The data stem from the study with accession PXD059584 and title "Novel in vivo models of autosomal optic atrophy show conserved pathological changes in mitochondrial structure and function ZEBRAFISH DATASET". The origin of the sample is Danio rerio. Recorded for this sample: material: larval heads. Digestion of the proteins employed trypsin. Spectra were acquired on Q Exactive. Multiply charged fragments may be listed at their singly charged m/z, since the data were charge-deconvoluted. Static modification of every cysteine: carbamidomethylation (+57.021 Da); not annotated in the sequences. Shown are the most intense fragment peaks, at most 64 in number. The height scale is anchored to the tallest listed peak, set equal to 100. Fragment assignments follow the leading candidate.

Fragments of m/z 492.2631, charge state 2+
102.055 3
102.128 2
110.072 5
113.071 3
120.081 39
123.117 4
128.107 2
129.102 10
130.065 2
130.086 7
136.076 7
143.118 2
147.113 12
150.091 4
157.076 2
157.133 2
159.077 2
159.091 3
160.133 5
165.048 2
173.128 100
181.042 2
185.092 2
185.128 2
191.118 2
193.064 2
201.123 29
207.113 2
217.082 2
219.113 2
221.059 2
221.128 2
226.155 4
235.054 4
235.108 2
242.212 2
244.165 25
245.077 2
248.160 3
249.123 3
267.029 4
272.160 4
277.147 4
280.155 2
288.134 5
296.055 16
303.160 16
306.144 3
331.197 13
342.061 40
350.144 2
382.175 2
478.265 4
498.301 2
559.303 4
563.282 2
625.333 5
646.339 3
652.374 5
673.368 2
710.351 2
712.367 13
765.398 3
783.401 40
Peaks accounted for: 120.081: immonium F; 129.102: y1-18; 130.086: y1-17; 147.113: y1; 157.133: internal LA-28; 159.077: internal AS; 173.128: a2; 185.092: internal SP; 185.128: internal LA; 201.123: b2; 207.113: internal SF-28; 226.155: y2-18; 235.108: internal SF; 244.165: y2; 272.160: b3; 288.134: internal ASF-18; 306.144: internal ASF; 331.197: y3; 382.175: internal SFF; 478.265: y4; 625.333: y5; 712.367: y6; 765.398: y7-18; 783.401: y7
First choice: SLASFFSPK - 0.99
Calculated monoisotopic mass: 982.5124 Da
Mass error: -0.7 ppm
Matched intensity: 65%
Cleavages seen: 7 of 8
Neutral mass: 982.512 Da